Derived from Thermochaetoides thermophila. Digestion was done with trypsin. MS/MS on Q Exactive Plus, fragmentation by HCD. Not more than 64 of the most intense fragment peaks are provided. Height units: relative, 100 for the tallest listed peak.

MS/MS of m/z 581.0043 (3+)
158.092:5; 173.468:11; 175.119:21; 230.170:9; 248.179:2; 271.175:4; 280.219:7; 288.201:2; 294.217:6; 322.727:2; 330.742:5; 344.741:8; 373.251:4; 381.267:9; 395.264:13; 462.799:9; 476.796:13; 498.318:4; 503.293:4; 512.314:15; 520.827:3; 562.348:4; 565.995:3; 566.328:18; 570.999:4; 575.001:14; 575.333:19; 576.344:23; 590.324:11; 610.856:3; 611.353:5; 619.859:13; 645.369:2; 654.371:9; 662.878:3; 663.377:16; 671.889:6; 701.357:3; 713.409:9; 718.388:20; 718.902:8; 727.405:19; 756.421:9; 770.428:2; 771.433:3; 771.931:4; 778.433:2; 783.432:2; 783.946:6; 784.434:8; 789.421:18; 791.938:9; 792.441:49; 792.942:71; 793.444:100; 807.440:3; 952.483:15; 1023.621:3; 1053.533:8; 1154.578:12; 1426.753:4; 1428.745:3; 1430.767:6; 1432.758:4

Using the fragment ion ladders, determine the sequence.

Precursor m/z 581.0043 at 3+ works out to 1739.991 Da neutral mass.

y ladder (C-terminus first), start = water + proton (19.018):
y1 175.119: +156.101 = R
y2 288.201: +113.082 = L/I
y4 503.293: +215.092 = a gap, perhaps N + T, or Q + S
y5 590.324: +87.031 = S
y6 718.388: +128.064 = Q
y7 789.421: +71.033 = A
y8 952.483: +163.062 = Y
y9 1053.533: +101.050 = T
y10 1154.578: +101.045 = T
Subtract the last y ion from the whole peptide (MH+): 586.42 = K(+229.16) with the terminal +229.16

These steps get as far as (tmt)-K(tmt)TTYAQS<gap 215.092>LR, leaving the gaps open. Each L may be isoleucine.

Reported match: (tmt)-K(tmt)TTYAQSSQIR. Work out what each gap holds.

215.092 Da is SQ, whose residues add up to 215.091.
The whole peptide comes to 1739.994 Da, against 1739.991 measured.

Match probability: 99%
Fragment assignments:
158.092,y1-NH3
175.119,y1
230.170,intact tag
271.175,y2-NH3
288.201,y2
294.217,b1 2+
344.741,b2 2+
395.264,b3 2+
476.796,b4 2+
503.293,y4
512.314,b5 2+
575.001,parent-H2O 3+
575.333,parent-NH3 3+
576.344,b6 2+
590.324,y5
610.856,b7-H2O 2+
611.353,b7-NH3 2+
619.859,b7 2+
654.371,b8-H2O 2+
663.377,b8 2+
701.357,y6-NH3
718.388,y6
727.405,b9 2+
783.946,b10 2+
789.421,y7
952.483,y8
1023.621,b5
1053.533,y9
1154.578,y10